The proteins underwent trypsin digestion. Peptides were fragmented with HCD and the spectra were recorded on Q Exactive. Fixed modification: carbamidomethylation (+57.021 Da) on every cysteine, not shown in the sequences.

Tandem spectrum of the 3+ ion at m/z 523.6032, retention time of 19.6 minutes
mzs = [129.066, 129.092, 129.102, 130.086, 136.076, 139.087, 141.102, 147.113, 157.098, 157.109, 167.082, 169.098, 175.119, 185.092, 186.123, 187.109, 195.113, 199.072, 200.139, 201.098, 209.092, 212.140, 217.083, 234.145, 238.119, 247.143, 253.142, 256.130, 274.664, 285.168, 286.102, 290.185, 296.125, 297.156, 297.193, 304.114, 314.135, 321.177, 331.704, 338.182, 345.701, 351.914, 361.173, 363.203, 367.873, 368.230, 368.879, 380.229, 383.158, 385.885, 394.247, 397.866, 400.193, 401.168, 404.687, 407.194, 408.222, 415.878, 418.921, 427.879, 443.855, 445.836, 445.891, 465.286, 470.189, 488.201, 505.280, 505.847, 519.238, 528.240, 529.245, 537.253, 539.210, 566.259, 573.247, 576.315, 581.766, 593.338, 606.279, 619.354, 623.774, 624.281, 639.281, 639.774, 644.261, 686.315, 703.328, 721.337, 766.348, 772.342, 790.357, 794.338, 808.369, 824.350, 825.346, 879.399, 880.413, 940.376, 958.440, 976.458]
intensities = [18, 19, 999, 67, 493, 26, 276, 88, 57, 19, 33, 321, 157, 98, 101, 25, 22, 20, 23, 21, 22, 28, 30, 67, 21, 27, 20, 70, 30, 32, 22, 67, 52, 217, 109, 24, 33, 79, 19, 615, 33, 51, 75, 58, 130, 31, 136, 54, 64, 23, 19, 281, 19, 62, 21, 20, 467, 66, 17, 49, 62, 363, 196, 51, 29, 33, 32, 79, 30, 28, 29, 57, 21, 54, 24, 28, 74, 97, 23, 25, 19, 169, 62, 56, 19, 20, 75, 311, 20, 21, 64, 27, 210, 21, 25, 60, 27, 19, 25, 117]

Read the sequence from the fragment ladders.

Precursor m/z 523.6032 at 3+ works out to 1567.788 Da neutral mass.

The y series goes from the C-terminus, and its starting value is water plus a proton (19.018):
y1 147.113: +128.095 = K
y2 234.145: +87.032 = S
y3 321.177: +87.032 = S
y5 537.253: +216.076 = possibly D + T, or E + S (order not shown)
y6 624.281: +87.028 = S
y7 721.337: +97.056 = P
y8 808.369: +87.032 = S
y9 879.399: +71.030 = A
y10 976.458: +97.059 = P
Last y -> MH+ (whole peptide): 592.34 = unidentified residues

Here is the b series, read from the N-terminus and starting from a proton (1.007):
b2 169.098: +168.091 = possibly A + P (order not shown)
b3 297.193: +128.095 = K
b4 394.247: +97.054 = P
b5 465.286: +71.039 = A
b6 593.338: +128.052 = Q

Combined: {168.091}KPAQPASPS{216.076}SSK. These steps give only the mass of each gap.

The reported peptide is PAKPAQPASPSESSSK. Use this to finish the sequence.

PA accounts for the 168.091 gap (calc. 168.090).
ES accounts for the 216.076 gap (calc. 216.075).
Peptide mass: 1567.784 Da (calculated).

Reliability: near certain
Peaks accounted for: 129.10 y1-H2O | 130.09 y1-NH3 | 141.10 a2 | 147.11 y1 | 169.10 b2 | 234.15 y2 | 238.12 internal PAS-H2O | 256.13 internal PAS | 286.10 internal SES-H2O | 296.13 internal PSE-H2O | 297.16 internal PAQ | 297.19 b3 | 304.11 internal SES | 314.14 internal PSE | 321.18 y3 | 345.70 b7++ | 361.17 y7++ | 368.23 internal AKPA | 394.25 b4 | 401.17 internal SPSE | 404.69 y8++ | 465.29 b5 | 488.20 internal PSESS | 519.24 y5-H2O | 537.25 y5 | 576.32 b6-NH3 | 593.34 b6 | 606.28 y6-H2O | 624.28 y6 | 703.33 y7-H2O | 721.34 y7 | 790.36 y8-H2O | 808.37 y8 | 879.40 y9 | 958.44 y10-H2O | 976.46 y10